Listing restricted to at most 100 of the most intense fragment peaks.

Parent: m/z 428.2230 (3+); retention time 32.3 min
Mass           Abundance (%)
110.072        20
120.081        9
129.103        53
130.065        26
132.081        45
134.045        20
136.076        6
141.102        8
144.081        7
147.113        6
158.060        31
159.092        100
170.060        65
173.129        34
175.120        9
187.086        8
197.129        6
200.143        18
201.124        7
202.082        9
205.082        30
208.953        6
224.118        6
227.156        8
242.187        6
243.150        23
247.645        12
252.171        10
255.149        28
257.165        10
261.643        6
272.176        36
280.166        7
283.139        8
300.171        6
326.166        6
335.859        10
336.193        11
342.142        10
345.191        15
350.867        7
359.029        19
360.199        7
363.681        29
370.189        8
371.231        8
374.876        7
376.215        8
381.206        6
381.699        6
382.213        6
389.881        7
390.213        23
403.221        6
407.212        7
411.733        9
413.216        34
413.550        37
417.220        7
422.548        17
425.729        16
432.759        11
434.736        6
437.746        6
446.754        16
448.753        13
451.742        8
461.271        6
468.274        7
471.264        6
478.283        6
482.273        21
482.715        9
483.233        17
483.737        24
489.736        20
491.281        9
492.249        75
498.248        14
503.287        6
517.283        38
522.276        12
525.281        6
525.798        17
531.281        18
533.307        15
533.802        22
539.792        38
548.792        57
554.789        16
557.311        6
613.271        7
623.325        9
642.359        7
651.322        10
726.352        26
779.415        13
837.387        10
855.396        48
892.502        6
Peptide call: WLKELRDHAD
Match confidence: 0.99
Calculated monoisotopic mass: 1281.6466 Da; Matched intensity: 36%; Precursor neutral mass: 1281.647 Da
Fragment assignments: immonium H = 110.072, y1+ = 134.045, immonium W = 159.092, y2+ = 205.082, a2+ = 272.176, b2+ = 300.171, y3+ = 342.142, y6++ = 363.681, internal LKE = 371.231, precursor-NH3+++ = 422.548, b7++ = 471.264, y8-NH3++ = 483.737, y8++ = 492.249, internal LRDH = 522.276, b8-NH3++ = 531.281, b8++ = 539.792, y9++ = 548.792, b4+ = 557.311, y5+ = 613.271, y6+ = 726.352, y7-H2O+ = 837.387, y7+ = 855.396

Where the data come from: The sample material stems from Homo sapiens. Fragmentation | HCD.